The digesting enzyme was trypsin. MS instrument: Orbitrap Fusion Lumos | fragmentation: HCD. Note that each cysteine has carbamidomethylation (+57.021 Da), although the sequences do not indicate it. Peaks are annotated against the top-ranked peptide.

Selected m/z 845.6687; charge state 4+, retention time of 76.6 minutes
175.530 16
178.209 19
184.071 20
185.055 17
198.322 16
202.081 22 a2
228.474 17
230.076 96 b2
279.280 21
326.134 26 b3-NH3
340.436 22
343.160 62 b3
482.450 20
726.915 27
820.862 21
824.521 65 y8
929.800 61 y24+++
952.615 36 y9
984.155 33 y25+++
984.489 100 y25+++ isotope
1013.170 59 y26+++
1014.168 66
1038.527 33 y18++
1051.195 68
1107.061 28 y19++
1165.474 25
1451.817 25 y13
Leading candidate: NDLSYAENFLHMMFNTPCEIKPISPVLAK 90%
Modifications: only the fixed ones
Monoisotopic mass: 3378.6451 Da
Precursor mass error: +0.2 ppm
Share of listed intensity explained: 63%
Bond coverage: 9 of 28
Measured neutral mass: 3378.646 Da
Residues the ladder does not order: N1-D2, A6-L10, M12-T16, P17-I20, P22-K29